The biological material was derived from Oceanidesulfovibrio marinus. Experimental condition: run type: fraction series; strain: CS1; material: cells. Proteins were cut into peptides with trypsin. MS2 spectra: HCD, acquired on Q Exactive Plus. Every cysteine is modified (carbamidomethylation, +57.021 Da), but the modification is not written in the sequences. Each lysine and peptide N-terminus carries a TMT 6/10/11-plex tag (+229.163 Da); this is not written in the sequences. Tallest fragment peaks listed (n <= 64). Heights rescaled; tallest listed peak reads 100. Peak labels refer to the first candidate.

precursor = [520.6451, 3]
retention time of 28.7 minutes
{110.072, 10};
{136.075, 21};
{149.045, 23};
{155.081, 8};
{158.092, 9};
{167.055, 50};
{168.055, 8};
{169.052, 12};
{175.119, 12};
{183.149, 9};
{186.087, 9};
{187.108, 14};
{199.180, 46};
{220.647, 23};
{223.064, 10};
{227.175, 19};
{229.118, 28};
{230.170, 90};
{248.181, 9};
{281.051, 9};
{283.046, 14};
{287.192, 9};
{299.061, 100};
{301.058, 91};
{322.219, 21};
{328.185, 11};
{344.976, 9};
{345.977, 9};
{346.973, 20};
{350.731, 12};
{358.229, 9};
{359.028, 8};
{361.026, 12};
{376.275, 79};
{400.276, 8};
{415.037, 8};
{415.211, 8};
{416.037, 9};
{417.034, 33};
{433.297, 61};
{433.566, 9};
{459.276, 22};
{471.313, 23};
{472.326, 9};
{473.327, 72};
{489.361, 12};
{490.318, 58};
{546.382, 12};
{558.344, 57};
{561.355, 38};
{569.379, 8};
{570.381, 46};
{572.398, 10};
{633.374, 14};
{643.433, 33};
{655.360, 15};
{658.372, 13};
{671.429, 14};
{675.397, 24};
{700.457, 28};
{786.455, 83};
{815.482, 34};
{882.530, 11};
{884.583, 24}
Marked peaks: 230.170 is intact tag, 328.185 is internal-VLD, 358.229 is b(1), 376.275 is y(1), 459.276 is b(2), 490.318 is y(2), 558.344 is b(3), 561.355 is y(3), 643.433 is a(4), 658.372 is y(4)-NH3, 671.429 is b(4), 675.397 is y(4), 786.455 is b(5)
Top candidate: QTVLDVNANK 99%
PTMs: only the fixed ones | Calculated mass: 1558.9085 Da | Precursor mass error: +3.2 ppm | Intensity explained: 33% | Measured neutral mass: 1558.913 Da | Stretches of unproven order: none